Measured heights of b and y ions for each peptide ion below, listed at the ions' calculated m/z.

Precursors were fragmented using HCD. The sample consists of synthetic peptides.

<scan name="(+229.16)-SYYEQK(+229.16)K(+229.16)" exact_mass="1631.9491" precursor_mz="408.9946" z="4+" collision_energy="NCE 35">
<mz>317.20 367.27 376.28 431.30 480.27 495.82 577.35 643.33</mz>
<i>3 35 46 64 100 50 28 16</i>
<label>"b(1)" "y(2)++" "y(1)" "y(3)++" "b(2)" "y(4)++" "y(5)++" "b(3)"</label>
</scan>

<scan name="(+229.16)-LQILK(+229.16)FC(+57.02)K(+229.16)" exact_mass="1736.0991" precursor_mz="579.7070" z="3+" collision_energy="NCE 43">
<mz>343.25 376.28 471.31 520.82 527.87 536.31 577.36 584.40 601.41 633.90 681.42 683.37 697.48 697.93 1040.63 1153.72</mz>
<i>78 70 100 18 18 47 23 45 10 19 6 62 36 35 9 8</i>
<label>"b(1)" "y(1)" "b(2)" "y(4)++" "b(5)++" "y(2)" "y(5)++" "b(3)" "b(6)++" "y(6)++" "b(7)++" "y(3)" "b(4)" "y(7)++" "y(4)" "y(5)"</label>
</scan>

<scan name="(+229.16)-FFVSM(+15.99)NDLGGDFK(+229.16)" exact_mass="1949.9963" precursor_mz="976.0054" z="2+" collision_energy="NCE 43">
<mz>376.28 377.24 523.34 524.31 623.38 638.37 695.39 710.41 752.41 865.50 980.53 1094.57</mz>
<i>31 100 66 71 28 5 7 16 14 13 3 2</i>
<label>"y(1)" "b(1)" "y(2)" "b(2)" "b(3)" "y(3)" "y(4)" "b(4)" "y(5)" "y(6)" "y(7)" "y(8)"</label>
</scan>

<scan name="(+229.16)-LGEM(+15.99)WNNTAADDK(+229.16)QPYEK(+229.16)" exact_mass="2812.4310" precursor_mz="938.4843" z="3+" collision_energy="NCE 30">
<mz>343.25 376.28 400.28 505.32 529.32 625.88 668.38 676.35 683.39 740.91 765.43 776.42 811.94 862.47 893.49 919.49 960.98 976.51 1025.01 1069.55 1143.07 1191.57 1219.59 1250.75 1365.78 1448.67 1480.80 1551.84 1563.69 1622.88</mz>
<i>28 55 7 17 31 97 7 7 52 10 100 14 14 10 21 10 7 14 14 10 3 3 7 7 7 7 7 7 7 3</i>
<label>"b(1)" "y(1)" "b(2)" "y(2)" "b(3)" "y(6)++" "y(3)" "b(4)" "y(7)++" "y(8)++" "y(4)" "y(9)++" "y(10)++" "y(11)++" "y(5)" "y(12)++" "b(13)++" "y(13)++" "b(14)++" "y(14)++" "y(15)++" "b(8)" "b(17)++" "y(6)" "y(7)" "b(11)" "y(8)" "y(9)" "b(12)" "y(10)"</label>
</scan>

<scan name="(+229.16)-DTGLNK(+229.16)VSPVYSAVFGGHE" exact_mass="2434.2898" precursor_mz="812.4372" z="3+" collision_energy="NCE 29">
<mz>148.06 285.12 342.14 345.20 399.16 544.33 546.23 593.86 637.38 645.30 735.44 816.97 853.46 860.49 896.01 945.54 1019.07 1046.06 1047.59 1076.10 1162.55</mz>
<i>5 75 27 18 44 19 48 53 69 9 44 31 7 39 100 83 39 8 32 58 12</i>
<label>"y(1)" "y(2)" "y(3)" "b(1)" "y(4)" "b(6)++" "y(5)" "b(7)++" "b(8)++" "y(6)" "b(10)++" "b(11)++" "y(14)++" "b(12)++" "b(13)++" "b(14)++" "b(15)++" "y(18)++" "b(16)++" "b(17)++" "y(11)"</label>
</scan>

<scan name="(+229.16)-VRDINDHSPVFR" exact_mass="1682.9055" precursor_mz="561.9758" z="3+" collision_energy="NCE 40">
<mz>175.12 243.17 259.66 300.69 322.19 329.24 357.23 371.70 414.25 421.26 429.22 471.76 485.34 518.31 540.29 542.78 583.81 600.37 605.34 632.34 678.34 681.87 742.40 755.40 827.49 857.43 942.52 971.47 1079.58 1084.55 1166.61 1199.58</mz>
<i>38 4 2 26 4 3 1 3 13 2 1 100 1 43 18 1 18 5 30 6 7 4 46 6 4 4 11 3 2 4 1 2</i>
<label>"y(1)" "b(2)++" "y(4)++" "b(3)++" "y(2)" "b(1)" "b(4)++" "y(6)++" "b(5)++" "y(3)" "y(7)++" "b(6)++" "b(2)" "y(4)" "b(7)++" "y(9)++" "b(8)++" "b(3)" "y(5)" "b(9)++" "y(11)++" "b(10)++" "y(6)" "b(11)++" "b(5)" "y(7)" "b(6)" "y(8)" "b(7)" "y(9)" "b(8)" "y(10)"</label>
</scan>

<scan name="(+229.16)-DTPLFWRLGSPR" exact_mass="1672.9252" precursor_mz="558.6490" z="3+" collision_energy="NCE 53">
<mz>175.12 272.17 345.20 359.20 416.23 436.25 446.24 529.31 543.30 573.32 614.85 656.38 658.37 803.45</mz>
<i>34 14 61 5 17 1 100 19 7 2 1 21 2 6</i>
<label>"y(1)" "y(2)" "b(1)" "y(3)" "y(4)" "y(7)++" "b(2)" "y(5)" "b(3)" "b(7)++" "y(10)++" "b(4)" "b(9)++" "b(5)"</label>
</scan>

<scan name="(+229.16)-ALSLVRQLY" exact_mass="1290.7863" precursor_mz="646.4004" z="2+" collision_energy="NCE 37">
<mz>182.08 295.17 301.21 414.29 423.22 435.29 499.32 501.32 555.86 579.32 614.41 678.39 713.48 791.48 869.58 878.51 991.59 997.64</mz>
<i>17 10 47 30 2 65 34 46 21 11 100 9 60 11 9 29 37 2</i>
<label>"y(1)" "y(2)" "b(1)" "b(2)" "y(3)" "b(6)++" "b(7)++" "b(3)" "b(8)++" "y(4)" "b(4)" "y(5)" "b(5)" "y(6)" "b(6)" "y(7)" "y(8)" "b(7)"</label>
</scan>

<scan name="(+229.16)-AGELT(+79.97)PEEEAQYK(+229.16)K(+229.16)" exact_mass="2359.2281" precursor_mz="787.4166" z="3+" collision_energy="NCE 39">
<mz>301.21 358.23 367.27 376.28 448.80 487.27 512.83 548.35 600.36 612.87 677.39 733.53 741.91 790.44 896.60 1024.66 1095.69 1224.74 1579.87</mz>
<i>35 24 4 66 13 100 10 34 38 17 18 17 5 66 19 9 9 5 8</i>
<label>"b(1)" "b(2)" "y(2)++" "y(1)" "y(3)++" "b(3)" "y(4)++" "y(5)++" "b(4)" "y(6)++" "y(7)++" "y(2)" "y(8)++" "y(9)++" "y(3)" "y(4)" "y(5)" "y(6)" "y(9)"</label>
</scan>